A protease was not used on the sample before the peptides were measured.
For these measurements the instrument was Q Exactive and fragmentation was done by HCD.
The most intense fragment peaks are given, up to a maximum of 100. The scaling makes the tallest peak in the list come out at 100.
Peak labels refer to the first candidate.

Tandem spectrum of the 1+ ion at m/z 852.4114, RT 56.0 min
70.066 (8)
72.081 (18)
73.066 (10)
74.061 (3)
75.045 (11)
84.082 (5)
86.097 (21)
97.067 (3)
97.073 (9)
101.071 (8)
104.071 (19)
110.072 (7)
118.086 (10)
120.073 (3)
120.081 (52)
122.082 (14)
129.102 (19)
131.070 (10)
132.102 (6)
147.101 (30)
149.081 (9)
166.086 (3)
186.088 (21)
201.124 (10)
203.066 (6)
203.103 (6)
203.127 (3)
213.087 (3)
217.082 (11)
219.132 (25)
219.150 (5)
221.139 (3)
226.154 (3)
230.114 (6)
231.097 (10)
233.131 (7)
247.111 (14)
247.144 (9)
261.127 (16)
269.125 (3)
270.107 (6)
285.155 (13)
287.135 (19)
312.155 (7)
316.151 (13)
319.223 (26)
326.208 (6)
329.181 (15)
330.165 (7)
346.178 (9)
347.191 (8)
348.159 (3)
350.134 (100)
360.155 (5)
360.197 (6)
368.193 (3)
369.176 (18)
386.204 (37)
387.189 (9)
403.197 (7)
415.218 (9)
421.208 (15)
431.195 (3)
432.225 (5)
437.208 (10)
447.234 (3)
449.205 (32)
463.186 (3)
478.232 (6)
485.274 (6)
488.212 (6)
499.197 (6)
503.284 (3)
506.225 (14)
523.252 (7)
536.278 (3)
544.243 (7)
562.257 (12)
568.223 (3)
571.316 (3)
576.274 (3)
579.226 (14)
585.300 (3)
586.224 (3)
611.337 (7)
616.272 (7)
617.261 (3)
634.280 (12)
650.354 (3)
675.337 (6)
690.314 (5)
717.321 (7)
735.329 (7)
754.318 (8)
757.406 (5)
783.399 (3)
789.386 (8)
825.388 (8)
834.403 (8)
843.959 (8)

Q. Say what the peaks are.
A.
  72.08 Imm-V
  74.06 Imm-T
  101.07 Imm-Q
  118.09 y1
  120.08 Imm-F
  201.12 y2-H2O
  203.07 b2
  219.13 y2
  269.13 int. GQT-H2O
  285.16 int. VGQ
  287.14 int. GQT
  329.18 y3-H2O
  347.19 y3
  350.13 b3
  386.20 y4-H2O
  387.19 y4-NH3
  421.21 a4
  431.20 b4-H2O
  432.23 int. FVGQ
  449.21 b4
  478.23 a5
  485.27 y5-H2O
  488.21 b5-H2O
  503.28 y5
  506.23 b5
  616.27 b6-H2O
  617.26 b6-NH3
  634.28 b6
  650.35 y6
  717.32 b7-H2O
  735.33 b7
  834.40 precursor-H2O

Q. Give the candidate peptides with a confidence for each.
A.
1) SDFVGQTV [high, 99%]

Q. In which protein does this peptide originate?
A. Cyclin-G-associated kinase (GAK, O14976), residues 26 to 33.